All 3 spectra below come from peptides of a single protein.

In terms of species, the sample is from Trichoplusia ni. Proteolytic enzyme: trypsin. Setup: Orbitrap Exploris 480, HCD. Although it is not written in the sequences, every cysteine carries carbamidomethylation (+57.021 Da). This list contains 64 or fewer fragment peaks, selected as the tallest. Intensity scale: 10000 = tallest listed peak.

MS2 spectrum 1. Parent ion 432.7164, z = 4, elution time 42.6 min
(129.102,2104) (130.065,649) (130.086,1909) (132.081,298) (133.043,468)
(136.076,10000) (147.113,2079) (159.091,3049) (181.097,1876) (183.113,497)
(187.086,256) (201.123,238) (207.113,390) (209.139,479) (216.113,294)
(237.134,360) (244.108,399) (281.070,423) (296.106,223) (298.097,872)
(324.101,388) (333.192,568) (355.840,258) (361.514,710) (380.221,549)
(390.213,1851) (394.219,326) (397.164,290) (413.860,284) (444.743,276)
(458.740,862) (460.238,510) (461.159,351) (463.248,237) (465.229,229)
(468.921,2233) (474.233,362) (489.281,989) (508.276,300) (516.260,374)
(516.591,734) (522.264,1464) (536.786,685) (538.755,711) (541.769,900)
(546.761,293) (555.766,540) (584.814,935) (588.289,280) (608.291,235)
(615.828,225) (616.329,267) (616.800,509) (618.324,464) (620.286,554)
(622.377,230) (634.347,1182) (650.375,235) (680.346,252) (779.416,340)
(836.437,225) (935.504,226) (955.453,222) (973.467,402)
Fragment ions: y1 147.113; y2 333.192; y3 390.213; y4 489.281; y5 618.324; y10 2+ 584.814; y11 2+ 634.347; y12 3+ 468.921; y13 3+ 522.264; b2 324.101; b3 461.159; b8 973.467; b9 2+ 555.766; b10 2+ 620.286; b10 3+ 413.860; y1-H2O 129.102; y1-NH3 130.086; b8-H2O 955.453; b9-H2O 2+ 546.761; a2 296.106; internal-LS-H2O 183.113; internal-LS 201.123; internal-HV-CO 209.139; internal-GW-CO 216.113; internal-HV 237.134; internal-GW 244.108; internal-CH 298.097; internal-CHV 397.164; imm(C(cam)) 133.043; imm(Y) 136.076; imm(W) 159.091
Ranking:
1) YCHVGRLSHEVGWK [0.99]

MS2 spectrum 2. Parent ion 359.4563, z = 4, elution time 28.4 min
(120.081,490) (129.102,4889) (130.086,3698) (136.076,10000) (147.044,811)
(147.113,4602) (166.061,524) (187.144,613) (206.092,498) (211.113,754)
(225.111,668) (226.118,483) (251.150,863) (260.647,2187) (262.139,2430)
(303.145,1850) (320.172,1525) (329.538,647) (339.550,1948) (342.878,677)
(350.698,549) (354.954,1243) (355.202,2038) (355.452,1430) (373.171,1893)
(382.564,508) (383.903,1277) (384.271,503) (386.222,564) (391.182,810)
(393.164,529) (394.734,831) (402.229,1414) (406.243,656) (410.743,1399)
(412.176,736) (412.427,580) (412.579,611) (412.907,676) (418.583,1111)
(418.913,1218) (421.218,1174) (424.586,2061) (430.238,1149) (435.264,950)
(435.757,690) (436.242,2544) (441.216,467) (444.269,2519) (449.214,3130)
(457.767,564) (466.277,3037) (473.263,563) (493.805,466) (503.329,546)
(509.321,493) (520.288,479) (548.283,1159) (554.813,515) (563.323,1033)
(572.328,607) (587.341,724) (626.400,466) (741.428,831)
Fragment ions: y1 147.113; y2 262.139; y3 391.182; y6 2+ 394.734; y7 2+ 444.269; y8 2+ 493.805; y8 3+ 329.538; y10 3+ 424.586; b2 320.172; b3 449.214; b3 2+ 225.111; b4 548.283; b6 2+ 402.229; b7 2+ 466.277; b9 2+ 587.341; b10 3+ 430.238; y1-H2O 129.102; y1-NH3 130.086; y3-H2O 373.171; y6-NH3 2+ 386.222; y7-H2O 2+ 435.264; y7-NH3 2+ 435.757; b2-NH3 303.145; b7-NH3 2+ 457.767; a3 421.218; a4 520.288; parent-H2O 4+ 354.954; parent-NH3 4+ 355.202; internal-VRK 384.271; imm(Y) 136.076; parent-NH3 4+ iso1 355.452
Ranking:
1) YREVVRKLEDK [0.99]

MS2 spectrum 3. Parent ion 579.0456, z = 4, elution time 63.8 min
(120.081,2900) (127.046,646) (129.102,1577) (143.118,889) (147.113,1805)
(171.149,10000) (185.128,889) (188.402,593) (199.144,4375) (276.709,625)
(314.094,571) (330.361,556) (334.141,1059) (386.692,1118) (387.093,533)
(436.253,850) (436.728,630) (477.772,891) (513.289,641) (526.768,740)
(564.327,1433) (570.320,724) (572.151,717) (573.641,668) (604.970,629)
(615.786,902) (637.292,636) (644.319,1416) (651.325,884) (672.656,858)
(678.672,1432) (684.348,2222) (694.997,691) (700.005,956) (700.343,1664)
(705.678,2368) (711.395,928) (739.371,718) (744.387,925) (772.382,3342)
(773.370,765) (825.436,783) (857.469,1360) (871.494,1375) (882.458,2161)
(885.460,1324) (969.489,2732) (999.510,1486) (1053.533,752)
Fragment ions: y1 147.113; y4 564.327; y5 711.395; y6 825.436; y7 882.458; y8 969.489; y10 2+ 615.786; y16 3+ 672.656; y17 3+ 705.678; b2 199.144; y1-H2O 129.102; a2 171.149; imm(F) 120.081
Ranking:
1) VVVVRCEQINM(ox)SGNFFRNK [0.99]

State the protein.
Large ribosomal subunit protein uL13 (LOC113507777, A0A7E5X019).

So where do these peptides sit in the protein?
VVVVRCEQINMSGNFFRNK (35-53), YCHVGRLSHEVGWK (137-150), YREVVRKLEDK (151-161).

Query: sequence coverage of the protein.
44 of 204 amino acid residues (22%).